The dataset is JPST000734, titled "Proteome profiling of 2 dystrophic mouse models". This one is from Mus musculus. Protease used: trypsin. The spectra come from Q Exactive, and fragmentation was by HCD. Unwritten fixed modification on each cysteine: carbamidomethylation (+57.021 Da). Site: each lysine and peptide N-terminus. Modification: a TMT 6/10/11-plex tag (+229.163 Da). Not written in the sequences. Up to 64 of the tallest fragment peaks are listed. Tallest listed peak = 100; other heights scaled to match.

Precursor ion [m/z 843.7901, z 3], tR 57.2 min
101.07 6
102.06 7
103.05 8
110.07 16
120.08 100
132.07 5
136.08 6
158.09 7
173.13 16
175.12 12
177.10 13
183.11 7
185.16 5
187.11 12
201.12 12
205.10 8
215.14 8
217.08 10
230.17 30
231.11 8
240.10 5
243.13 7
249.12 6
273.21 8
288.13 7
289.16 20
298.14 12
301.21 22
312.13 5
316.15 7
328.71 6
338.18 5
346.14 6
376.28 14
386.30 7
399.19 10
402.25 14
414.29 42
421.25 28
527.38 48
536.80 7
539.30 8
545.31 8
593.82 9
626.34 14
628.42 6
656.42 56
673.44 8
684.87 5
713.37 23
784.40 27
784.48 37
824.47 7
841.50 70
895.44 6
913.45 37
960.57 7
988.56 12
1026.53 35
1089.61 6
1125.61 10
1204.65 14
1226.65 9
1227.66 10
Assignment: ALLEQGFTDVTVLEASSHIGGR, 0.99
Theoretical neutral mass: 2528.3438 Da
Error: +1.9 ppm
Share of listed intensity explained: 85%
Backbone bonds with an ion: 20 of 21
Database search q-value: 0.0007
Source protein: Spermine oxidase (Smox, Q99K82)
Taxon: Mus musculus
Stretches of unproven order: none
Assignments:
m/z 175.12: y1 +R
m/z 289.16: y3 +GG
m/z 402.25: y4 +I
m/z 539.30: y5 +H
m/z 626.34: y6 +S
m/z 713.37: y7 +S
m/z 784.40: y8 +A
m/z 913.45: y9 +E
m/z 1026.53: y10 +L
m/z 1125.61: y11 +V
m/z 1226.65: y12 +T
m/z 301.21: b1 +A
m/z 414.29: b2 +L
m/z 527.38: b3 +L
m/z 656.42: b4 +E
m/z 784.48: b5 +Q
m/z 841.50: b6 +G
m/z 988.56: b7 +F
m/z 1089.61: b8 +T
m/z 1204.65: b9 +D
m/z 158.09: y1-NH3
m/z 895.44: y9-H2O
m/z 824.47: b6-NH3
m/z 273.21: a1
m/z 386.30: a2
m/z 628.42: a4
m/z 960.57: a7
m/z 173.13: VT-CO internal
m/z 177.10: GF-CO internal
m/z 183.11: VT-H2O internal
m/z 201.12: VT internal
m/z 205.10: GF internal
m/z 215.14: LE-CO internal
m/z 217.08: TD internal
m/z 231.11: FT-H2O internal
m/z 243.13: LE internal
m/z 249.12: FT internal
m/z 298.14: TDV-H2O internal
m/z 312.13: SSH internal
m/z 316.15: TDV internal
m/z 338.18: SHI internal
m/z 101.07: immonium Q
m/z 102.06: immonium E
m/z 110.07: immonium H
m/z 120.08: immonium F
m/z 230.17: tag ion
m/z 1227.66: y12 M+1